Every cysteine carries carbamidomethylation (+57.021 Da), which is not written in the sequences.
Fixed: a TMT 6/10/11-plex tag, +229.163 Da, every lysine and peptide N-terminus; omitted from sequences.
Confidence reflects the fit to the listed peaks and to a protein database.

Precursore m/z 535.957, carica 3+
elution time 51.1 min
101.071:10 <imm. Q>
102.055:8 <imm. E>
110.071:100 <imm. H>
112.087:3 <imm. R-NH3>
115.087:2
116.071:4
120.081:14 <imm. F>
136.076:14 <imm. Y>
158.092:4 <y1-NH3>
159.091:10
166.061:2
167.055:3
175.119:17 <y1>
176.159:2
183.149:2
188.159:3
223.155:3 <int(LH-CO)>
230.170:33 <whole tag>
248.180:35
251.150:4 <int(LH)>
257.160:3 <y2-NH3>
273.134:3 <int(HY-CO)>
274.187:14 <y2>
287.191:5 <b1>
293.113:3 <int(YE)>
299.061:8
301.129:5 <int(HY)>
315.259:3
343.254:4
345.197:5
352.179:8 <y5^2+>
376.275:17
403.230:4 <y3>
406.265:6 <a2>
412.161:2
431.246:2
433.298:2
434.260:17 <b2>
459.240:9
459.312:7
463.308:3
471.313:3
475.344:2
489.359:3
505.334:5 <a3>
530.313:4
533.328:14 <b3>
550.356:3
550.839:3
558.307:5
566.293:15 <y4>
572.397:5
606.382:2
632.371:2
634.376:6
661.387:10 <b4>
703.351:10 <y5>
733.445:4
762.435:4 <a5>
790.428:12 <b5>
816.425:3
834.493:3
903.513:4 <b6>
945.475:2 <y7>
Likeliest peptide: GFVQELHYEVR, 0.99
Formula: C71[13C]4H113N18[15N]O20; Intensity explained: 67%; From protein: Bis(5'-nucleosyl)-tetraphosphatase [asymmetrical] (NUDT2, I3KX39); Position in protein: 75-85; Observed mass: 1604.849 Da; Order not fixed by the main ion series: none

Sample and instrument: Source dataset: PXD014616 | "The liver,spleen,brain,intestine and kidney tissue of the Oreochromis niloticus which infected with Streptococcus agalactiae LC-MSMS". Sample source (organism): Oreochromis niloticus niloticus. The sample: fraction: 10. Digest: trypsin. Instrument: Q Exactive, HCD.